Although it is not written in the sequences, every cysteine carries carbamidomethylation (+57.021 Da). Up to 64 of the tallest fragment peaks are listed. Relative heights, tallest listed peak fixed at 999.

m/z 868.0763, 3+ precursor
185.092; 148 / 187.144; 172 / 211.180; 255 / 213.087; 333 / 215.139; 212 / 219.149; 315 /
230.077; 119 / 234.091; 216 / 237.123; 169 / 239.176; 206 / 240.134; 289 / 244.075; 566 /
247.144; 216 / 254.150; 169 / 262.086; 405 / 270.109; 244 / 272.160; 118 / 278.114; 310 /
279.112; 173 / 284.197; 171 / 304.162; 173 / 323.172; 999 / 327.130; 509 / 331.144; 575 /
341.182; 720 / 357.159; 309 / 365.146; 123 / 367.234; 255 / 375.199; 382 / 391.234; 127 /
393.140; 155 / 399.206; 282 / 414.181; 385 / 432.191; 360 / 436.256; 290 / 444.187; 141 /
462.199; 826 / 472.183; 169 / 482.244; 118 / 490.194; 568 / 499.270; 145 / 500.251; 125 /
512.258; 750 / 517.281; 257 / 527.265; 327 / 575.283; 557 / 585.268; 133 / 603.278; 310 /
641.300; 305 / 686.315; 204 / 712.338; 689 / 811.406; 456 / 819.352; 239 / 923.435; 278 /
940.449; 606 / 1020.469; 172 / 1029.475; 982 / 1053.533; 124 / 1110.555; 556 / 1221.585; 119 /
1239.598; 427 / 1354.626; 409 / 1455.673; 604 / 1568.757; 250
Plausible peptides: {"GLCTLPDGGYLTDEGIEVAEHAER": "99%"}
Formula: C110H172N30O41S; Precursor mass error: +2.1 ppm; Explained intensity: 62%; Bond coverage: 17 of 23; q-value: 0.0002
Fragment matches: 185.092 PD-CO internal, 187.144 TL-CO internal, 213.087 PD internal, 215.139 TL internal, 230.077 DGG internal, 234.091 CT-CO internal, 244.075 CT-H2O internal, 262.086 CT internal, 270.109 PDG internal, 278.114 GGY internal, 304.162 y2, 327.130 PDGG internal, 331.144 b3, 375.199 y3, 393.140 DGGY internal, 414.181 b4-H2O, 432.191 b4, 490.194 PDGGY internal, 512.258 y4, 527.265 y9++, 603.278 PDGGYL internal, 641.300 y5, 712.338 y6, 811.406 y7, 923.435 y17++, 940.449 y8, 1020.469 y19-H2O++, 1029.475 y19++, 1053.533 y9, 1110.555 y10, 1221.585 y11-H2O, 1239.598 y11, 1354.626 y12, 1455.673 y13, 1568.757 y14

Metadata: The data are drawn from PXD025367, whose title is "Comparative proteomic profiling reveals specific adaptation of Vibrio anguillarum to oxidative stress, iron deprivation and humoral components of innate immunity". The sample was taken from Vibrio anguillarum. For digestion, trypsin was used. Instrument: Q Exactive; fragmentation: HCD.